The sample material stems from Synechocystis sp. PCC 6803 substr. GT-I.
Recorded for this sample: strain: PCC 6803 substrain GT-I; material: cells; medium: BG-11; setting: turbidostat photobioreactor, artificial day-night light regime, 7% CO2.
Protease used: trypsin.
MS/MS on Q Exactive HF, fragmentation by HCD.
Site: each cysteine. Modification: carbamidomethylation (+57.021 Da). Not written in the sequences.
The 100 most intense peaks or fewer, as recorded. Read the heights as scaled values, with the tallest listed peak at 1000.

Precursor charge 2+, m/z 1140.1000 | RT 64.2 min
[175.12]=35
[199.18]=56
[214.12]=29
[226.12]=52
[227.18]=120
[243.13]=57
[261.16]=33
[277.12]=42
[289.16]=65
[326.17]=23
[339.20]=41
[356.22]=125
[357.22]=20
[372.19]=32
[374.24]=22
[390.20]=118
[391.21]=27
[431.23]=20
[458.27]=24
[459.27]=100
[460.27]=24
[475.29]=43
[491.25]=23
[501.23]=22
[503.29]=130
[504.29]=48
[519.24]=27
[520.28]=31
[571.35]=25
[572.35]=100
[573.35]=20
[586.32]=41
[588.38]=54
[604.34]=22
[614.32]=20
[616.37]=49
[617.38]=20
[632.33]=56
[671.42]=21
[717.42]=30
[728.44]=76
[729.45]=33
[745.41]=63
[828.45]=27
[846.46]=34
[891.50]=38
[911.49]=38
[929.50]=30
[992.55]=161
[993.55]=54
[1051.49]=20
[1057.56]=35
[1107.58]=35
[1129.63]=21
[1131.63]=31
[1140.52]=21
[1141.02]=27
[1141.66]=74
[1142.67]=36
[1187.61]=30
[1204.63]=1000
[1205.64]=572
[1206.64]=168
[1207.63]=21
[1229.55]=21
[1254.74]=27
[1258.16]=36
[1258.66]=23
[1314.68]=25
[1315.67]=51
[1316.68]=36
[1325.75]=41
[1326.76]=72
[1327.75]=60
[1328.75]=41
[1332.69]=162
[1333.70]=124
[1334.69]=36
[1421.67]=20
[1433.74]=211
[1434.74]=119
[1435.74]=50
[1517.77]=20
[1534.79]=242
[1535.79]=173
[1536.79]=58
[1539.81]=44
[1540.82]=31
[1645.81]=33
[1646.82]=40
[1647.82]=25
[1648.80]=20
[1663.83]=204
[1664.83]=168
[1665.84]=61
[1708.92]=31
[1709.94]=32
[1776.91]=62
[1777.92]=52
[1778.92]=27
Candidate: LLEFLETTQPDTYGVLGINR
Chance of being right: 99%
PTMs: none; Molecular formula: C103H163N25O33; Monoisotopic mass: 2278.1845 Da; Matched intensity: 84%; Bonds covered: 17 of 19; Species: Synechocystis sp.; Residues the ladder does not order: G17-I18
Fragment annotation:
175.12	y1
289.16	y2
459.27	y4
572.35	y5
671.42	y6
728.44	y7
891.50	y8
992.55	y9
1107.58	y10
1204.63	y11
1332.69	y12
1433.74	y13
1534.79	y14
1663.83	y15
1776.91	y16
227.18	b2
356.22	b3
503.29	b4
616.37	b5
745.41	b6
846.46	b7
1187.61	y11-NH3
1314.68	y12-H2O
1315.67	y12-NH3
1517.77	y14-NH3
1645.81	y15-H2O
828.45	b7-H2O
929.50	b8-H2O
1057.56	b9-H2O
199.18	a2
475.29	a4
588.38	a5
717.42	a6
226.12	int. QP
243.13	int. LE
261.16	int. FL
277.12	int. EF
372.19	int. LEF-H2O
390.20	int. LEF
491.25	int. FLET
519.24	int. EFLE
357.22	b3 isotope
391.21	int. LEF isotope
460.27	y4 isotope
504.29	b4 isotope
573.35	y5 isotope
617.38	b5 isotope
729.45	y7 isotope
993.55	y9 isotope
1205.64	y11 isotope
1206.64	y11 2nd isotope
1207.63	y11 3rd isotope
1316.68	y12-NH3 isotope
1333.70	y12 isotope
1334.69	y12 2nd isotope
1434.74	y13 isotope
1435.74	y13 2nd isotope
1535.79	y14 isotope
1536.79	y14 2nd isotope
1646.82	y15-H2O isotope
1647.82	y15-H2O 2nd isotope
1664.83	y15 isotope
1665.84	y15 2nd isotope
1777.92	y16 isotope
1778.92	y16 2nd isotope